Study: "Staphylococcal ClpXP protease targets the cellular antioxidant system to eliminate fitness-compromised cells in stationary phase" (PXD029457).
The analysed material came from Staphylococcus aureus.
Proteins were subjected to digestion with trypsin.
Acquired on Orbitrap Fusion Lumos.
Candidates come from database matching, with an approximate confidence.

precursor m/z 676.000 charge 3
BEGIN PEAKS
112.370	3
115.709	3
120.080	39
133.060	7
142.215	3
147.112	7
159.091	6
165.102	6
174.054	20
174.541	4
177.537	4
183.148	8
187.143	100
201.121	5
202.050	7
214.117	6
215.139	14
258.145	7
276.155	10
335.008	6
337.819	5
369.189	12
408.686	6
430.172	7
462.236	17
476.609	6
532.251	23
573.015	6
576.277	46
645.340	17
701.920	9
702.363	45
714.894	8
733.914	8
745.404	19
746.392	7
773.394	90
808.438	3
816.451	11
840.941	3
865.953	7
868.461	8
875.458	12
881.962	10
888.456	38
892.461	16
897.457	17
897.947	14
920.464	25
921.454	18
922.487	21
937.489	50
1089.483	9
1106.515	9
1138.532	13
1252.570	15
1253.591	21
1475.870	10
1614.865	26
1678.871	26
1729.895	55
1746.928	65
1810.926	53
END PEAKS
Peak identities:
  147.112 y1 +K
  276.155 y2 +E
  462.236 y3 +W
  576.277 y4 +N
  888.456 y7 +NVV
  1106.515 y8 +W[Dioxidation]
  1253.591 y9 +F
  369.189 b3 +RPD
  532.251 b4 +Y
  645.340 b5 +I
  702.363 b6 +G
  773.394 b7 +A
  920.464 b8 +F
  1138.532 b9 +W[Dioxidation]
  1252.570 b10 +N
  258.145 y2-H2O
  1089.483 y8-NH3
  745.404 a7
  892.461 a8
  430.172 internal-NWE
  120.080 imm F
  159.091 imm W
Top hit: RPDYIGAFW[Dioxidation]NVVNWEK (0.90)
Source protein: Superoxide dismutase [Mn/Fe] 1 (sodA, P0A0J1) | Precursor neutral mass: 2024.978 Da | Residues the ladder does not order: R1-D3